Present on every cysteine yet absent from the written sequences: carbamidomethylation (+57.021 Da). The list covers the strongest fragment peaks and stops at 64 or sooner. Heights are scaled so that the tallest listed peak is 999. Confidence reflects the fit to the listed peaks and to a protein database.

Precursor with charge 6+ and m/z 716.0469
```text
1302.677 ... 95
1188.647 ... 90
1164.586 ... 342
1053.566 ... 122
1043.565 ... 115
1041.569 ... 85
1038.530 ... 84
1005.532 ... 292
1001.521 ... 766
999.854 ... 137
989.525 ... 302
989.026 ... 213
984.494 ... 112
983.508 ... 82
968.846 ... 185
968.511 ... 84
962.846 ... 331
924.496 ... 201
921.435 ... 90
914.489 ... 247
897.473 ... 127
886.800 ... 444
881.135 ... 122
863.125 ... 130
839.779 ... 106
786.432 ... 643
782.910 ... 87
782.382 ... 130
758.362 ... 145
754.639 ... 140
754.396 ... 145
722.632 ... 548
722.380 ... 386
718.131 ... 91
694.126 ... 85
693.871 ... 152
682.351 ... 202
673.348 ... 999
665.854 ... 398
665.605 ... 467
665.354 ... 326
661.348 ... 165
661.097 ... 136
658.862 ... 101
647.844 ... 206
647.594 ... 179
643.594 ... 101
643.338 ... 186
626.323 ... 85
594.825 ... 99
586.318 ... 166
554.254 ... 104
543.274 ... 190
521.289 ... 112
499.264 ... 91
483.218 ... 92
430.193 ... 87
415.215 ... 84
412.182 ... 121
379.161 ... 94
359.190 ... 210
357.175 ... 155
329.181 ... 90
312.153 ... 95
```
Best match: HFTLKSDVLFNFNKATLKPEGQAALDQLYSQLSNLDPK - fairly confident, 90%
Formula: C195H304N50O59; Calculated monoisotopic mass: 4290.2325 Da; Precursor mass error: +1.2 ppm; Explained intensity: 56%; Bonds covered: 18 of 37; Source protein: Outer membrane protein A (ompA, P0A911)
Interpreted peaks: 329.18: int(SQL) | 357.18: int(LDQ) | 359.19: y3 | 379.16: int(YSQ) | 412.18: int(PEGQ) | 415.22: b7^2 | 430.19: int(SNLD) | 483.22: int(PEGQA) | 499.26: b4 | 521.29: b9^2 | 554.25: int(PEGQAA) | 586.32: y5 | 594.83: b10^2 | 643.34: b11-17^2 | 673.35: y6 | 786.43: y7 | 863.13: b23^3 | 886.80: b24^3 | 897.47: y8-17 | 914.49: y8 | 924.50: b25^3 | 962.85: b26^3 | 983.51: y9-18 | 984.49: y9-17 | 989.03: b17^2 | 989.53: b17^2 13C | 1001.52: y9 | 1005.53: b27^3 | 1041.57: b9 | 1164.59: y10 | 1188.65: b10 | 1302.68: b11

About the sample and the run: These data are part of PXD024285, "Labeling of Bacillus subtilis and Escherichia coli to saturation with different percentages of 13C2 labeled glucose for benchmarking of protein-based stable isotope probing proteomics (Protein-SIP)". Species in the dataset: Escherichia coli and Bacillus subtilis subsp. subtilis 6051-HGW. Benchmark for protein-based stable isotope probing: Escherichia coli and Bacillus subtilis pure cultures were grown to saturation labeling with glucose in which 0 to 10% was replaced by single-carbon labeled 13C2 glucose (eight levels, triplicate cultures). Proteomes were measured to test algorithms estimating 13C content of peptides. The sample: strain: K12; material: cells; medium: M9 minimal medium with glucose; treatment: glucose-2-13C labeling; dose: 0% 13C2 glucose (natural abundance). The proteins underwent trypsin digestion. Tandem mass spectra were obtained on Q Exactive Plus by means of HCD fragmentation.